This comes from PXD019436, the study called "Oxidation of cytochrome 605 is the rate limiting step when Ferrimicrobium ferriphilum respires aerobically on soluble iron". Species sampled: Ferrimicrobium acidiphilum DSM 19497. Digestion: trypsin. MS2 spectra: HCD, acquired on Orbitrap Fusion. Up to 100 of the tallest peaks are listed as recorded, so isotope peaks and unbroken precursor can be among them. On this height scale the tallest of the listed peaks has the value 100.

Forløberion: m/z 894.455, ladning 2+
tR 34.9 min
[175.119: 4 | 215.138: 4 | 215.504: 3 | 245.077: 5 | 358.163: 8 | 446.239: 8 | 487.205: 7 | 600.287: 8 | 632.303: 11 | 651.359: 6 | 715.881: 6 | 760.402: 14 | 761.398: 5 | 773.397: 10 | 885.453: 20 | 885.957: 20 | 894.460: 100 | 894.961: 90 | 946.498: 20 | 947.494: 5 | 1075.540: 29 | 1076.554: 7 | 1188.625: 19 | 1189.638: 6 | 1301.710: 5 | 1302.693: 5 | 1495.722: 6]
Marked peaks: [(894.460, "precursor²⁺"), (894.961, "precursor²⁺ iso1"), (1075.540, "y10"), (885.453, "precursor-H2O²⁺"), (885.957, "precursor-H2O²⁺ iso1"), (946.498, "y9"), (1188.625, "y11"), (760.402, "y7"), (632.303, "y6"), (773.397, "y14²⁺"), (358.163, "b3"), (600.287, "b5"), (446.239, "y4"), (487.205, "b4"), (715.881, "y13²⁺"), (1189.638, "y11 iso1"), (651.359, "y12²⁺"), (245.077, "internal DE"), (1301.710, "y12"), (947.494, "y9 iso1"), (215.138, "a2"), (175.119, "y1")]
Ranked matches:
  ELDELLESVKADEAAR (0.99)
Modified residues: none | Formula: C75H126N20O30 | Theoretical neutral mass: 1786.8949 Da | Backbone bonds with an ion: 10 of 15 | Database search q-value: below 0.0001 | Protein match: Thioredoxin (trxA1, A0A0D8FWZ9) | Neutral mass: 1786.895 Da | Order taken from the database: E1-L2, S8-V9, A11-D12, E13-A15